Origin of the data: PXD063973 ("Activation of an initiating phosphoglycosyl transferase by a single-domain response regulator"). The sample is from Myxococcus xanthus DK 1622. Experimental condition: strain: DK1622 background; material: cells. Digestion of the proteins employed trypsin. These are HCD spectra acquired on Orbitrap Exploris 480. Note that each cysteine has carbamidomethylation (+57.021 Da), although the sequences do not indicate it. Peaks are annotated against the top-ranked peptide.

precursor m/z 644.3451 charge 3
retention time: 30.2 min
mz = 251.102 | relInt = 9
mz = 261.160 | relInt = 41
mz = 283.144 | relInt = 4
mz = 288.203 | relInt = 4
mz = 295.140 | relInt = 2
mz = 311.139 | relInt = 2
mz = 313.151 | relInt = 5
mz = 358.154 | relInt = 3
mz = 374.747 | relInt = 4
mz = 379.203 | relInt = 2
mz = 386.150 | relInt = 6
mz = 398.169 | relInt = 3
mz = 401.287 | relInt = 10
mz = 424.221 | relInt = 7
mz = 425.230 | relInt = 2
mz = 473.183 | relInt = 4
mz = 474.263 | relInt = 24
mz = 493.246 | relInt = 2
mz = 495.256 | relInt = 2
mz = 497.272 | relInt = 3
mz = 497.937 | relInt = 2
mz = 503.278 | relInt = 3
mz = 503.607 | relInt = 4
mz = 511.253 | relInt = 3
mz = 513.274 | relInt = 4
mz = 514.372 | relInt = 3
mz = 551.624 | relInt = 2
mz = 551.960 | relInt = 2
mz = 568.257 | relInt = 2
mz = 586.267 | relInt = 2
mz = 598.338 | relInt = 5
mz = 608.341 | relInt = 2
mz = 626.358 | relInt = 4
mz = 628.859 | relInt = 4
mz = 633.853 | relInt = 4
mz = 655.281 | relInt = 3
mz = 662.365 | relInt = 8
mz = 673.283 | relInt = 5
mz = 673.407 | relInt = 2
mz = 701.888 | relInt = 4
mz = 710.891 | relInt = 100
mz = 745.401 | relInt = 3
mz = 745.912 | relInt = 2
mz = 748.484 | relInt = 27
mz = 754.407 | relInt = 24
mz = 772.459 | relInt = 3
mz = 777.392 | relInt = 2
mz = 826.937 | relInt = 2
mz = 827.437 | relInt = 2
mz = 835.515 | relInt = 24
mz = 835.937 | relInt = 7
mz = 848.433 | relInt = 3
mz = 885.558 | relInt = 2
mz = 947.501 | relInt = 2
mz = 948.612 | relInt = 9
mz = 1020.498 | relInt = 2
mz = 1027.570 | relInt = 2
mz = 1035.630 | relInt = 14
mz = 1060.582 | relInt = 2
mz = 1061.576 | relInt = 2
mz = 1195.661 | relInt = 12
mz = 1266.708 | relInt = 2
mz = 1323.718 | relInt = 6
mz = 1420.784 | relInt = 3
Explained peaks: 288.203 [y2], 401.287 [y3], 514.372 [y4], 748.484 [y6], 374.747 [y6^2], 835.515 [y7], 1035.630 [y9], 1195.661 [y10], 598.338 [y10^2], 1266.708 [y11], 633.853 [y11^2], 1323.718 [y12], 662.365 [y12^2], 1420.784 [y13], 710.891 [y13^2], 754.407 [y14^2], 835.937 [y15^2], 261.160 [b2], 424.221 [b3], 511.253 [b4], 701.888 [y13-18^2], 745.401 [y14-18^2], 826.937 [y15-18^2], 493.246 [b4-18], 251.102 [int YS], 283.144 [int FY-28], 311.139 [int FY], 313.151 [int SPGA], 386.150 [int PGAC], 398.169 [int FYS], 473.183 [int PGACS], 586.267 [int PGACSL], 827.437 [y15-18^2 isotope]
Possible sequences: {"LFYSPGACSLSPHIILR": "99%"}
PTMs: only the fixed ones
Chemical formula: C89H139N23O23S
Calculated monoisotopic mass: 1930.0135 Da
Precursor error: -0.0 ppm
Explained intensity: 77%
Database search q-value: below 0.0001
From protein: Glutathione S-transferase (gst, Q1CZB6)
Protein positions: 3-19
Observed mass: 1930.013 Da
Order not fixed by the main ion series: L1-F2, S9-L10, P12-H13, L16-R17